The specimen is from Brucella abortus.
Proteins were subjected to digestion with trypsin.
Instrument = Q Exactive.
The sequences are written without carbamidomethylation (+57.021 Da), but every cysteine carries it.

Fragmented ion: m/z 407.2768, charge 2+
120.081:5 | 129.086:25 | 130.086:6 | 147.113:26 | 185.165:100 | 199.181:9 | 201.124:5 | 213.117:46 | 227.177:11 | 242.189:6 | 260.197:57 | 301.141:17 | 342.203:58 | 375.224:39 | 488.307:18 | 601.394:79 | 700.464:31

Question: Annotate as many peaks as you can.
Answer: {"y1-NH3": 130.09, "y1": 147.11, "a2": 185.17, "LI-CO internal": 199.18, "LI internal": 227.18, "y2-H2O": 242.19, "y2": 260.20, "LID internal": 342.20, "y3": 375.22, "y4": 488.31, "y5": 601.39, "y6": 700.46}

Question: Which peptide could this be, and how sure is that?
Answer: IVLIDLK - almost certain

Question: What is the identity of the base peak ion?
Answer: Assignment for m/z 185.165: a2, i.e. the first 2 residues (IV), charge 1+, minus CO.

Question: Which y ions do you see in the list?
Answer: y1, y2, y3, y4, y5 and y6.

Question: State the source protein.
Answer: Uncharacterized protein (BruAb2_0236, Q579L0), residues 285 to 291.